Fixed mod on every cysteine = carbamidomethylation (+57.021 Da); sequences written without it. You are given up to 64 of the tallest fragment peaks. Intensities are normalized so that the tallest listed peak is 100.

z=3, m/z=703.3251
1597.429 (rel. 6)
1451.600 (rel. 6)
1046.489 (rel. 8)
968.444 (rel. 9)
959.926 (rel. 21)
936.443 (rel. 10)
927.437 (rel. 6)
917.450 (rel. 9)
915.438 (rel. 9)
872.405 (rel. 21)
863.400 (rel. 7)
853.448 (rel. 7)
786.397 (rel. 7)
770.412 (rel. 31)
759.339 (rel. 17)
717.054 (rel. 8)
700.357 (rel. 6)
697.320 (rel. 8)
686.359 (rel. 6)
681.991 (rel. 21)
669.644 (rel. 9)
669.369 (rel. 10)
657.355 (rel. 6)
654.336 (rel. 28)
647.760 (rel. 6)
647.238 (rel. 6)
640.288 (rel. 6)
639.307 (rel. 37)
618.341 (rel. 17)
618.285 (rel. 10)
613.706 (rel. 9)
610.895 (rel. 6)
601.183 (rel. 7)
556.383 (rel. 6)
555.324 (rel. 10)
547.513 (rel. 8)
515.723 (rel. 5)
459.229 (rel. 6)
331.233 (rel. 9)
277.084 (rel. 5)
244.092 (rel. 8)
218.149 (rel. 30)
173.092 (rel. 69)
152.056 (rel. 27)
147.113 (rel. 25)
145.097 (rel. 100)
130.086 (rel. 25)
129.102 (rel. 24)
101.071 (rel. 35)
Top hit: TAQDKIEEM[Oxidation]EM[Oxidation]TNSHLAK
Reliability: confident
Modified residues: oxidation on M9 and oxidation on M11 | Calculated monoisotopic mass: 2106.9562 Da | Precursor error: -1.3 ppm | Intensity explained: 67% | Protein's organism: Mus musculus | Precursor neutral mass: 2106.953 Da
Annotation:
ion	m/z
y(1)+	147.113
y(2)+	218.149
y(3)+	331.233
y(5)+	555.324
y(6)+	669.369
y(7)+	770.412
y(8)+	917.450
y(8)++	459.229
y(9)+	1046.489
y(12)+	1451.600
y(16)++	968.444
y(17)+++	669.644
b(2)+	173.092
b(6)+	657.355
b(7)+	786.397
b(8)+	915.438
y(1)-H2O+	129.102
y(1)-NH3+	130.086
y(8)-CH4SO+	853.448
y(16)-CH4SO++	936.443
y(16)-NH3++	959.926
a(2)+	145.097
precursor-CH4SO+++	681.991
precursor-H2O+++	697.320
internal-QD	244.092
internal-EM[Oxidation]	277.084
Q immonium	101.071

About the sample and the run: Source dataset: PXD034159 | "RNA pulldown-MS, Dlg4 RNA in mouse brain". The sample is from Mus musculus. Recorded for this sample: material: brain lysate; extract: RNA pulldown eluate (biotin elution). The digest was prepared with trypsin. Recorded on Q Exactive HF.